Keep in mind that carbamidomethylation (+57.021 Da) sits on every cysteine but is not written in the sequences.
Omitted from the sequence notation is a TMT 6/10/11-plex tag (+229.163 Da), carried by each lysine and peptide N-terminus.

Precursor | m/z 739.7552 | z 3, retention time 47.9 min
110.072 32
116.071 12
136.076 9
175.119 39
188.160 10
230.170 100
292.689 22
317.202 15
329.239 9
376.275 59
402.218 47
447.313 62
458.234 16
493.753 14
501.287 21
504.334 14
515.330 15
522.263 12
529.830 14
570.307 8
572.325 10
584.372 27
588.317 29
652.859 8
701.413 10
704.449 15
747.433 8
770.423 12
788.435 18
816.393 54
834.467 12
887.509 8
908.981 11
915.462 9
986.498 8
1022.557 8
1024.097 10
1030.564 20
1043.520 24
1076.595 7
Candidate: GDVSISVE(+14.02)EGKENLLR
Match probability: 80%
Not ruled out: GDVSISVEE(+14.02)GKENLLR (5%)
The doubt is over which residue is modified.
Protein match: Bifunctional glutamate/proline--tRNA ligase (Eprs1, Q8CGC7) | Location: 26-41
Fragment assignments (best match):
175.119  y(1)
515.330  y(4)
529.830  y(7)++
402.218  b(2)
501.287  b(3)
588.317  b(4)
788.435  b(6)
887.509  b(7)
1030.564  b(8)
908.981  b(13)++
570.307  b(4)-H2O
770.423  b(6)-H2O
230.170  tag ion

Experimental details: The material is from Mus musculus. Conditions of this sample: strain: C57BL/6 background; material: tibialis anterior muscle; health: mixed: healthy and Duchenne muscular dystrophy models; multiplexed genotypes: wild type, mdx, mdx52 (3 mice each); fraction: IEF fraction 57. Protease used: trypsin. Run on Q Exactive, fragmented with HCD.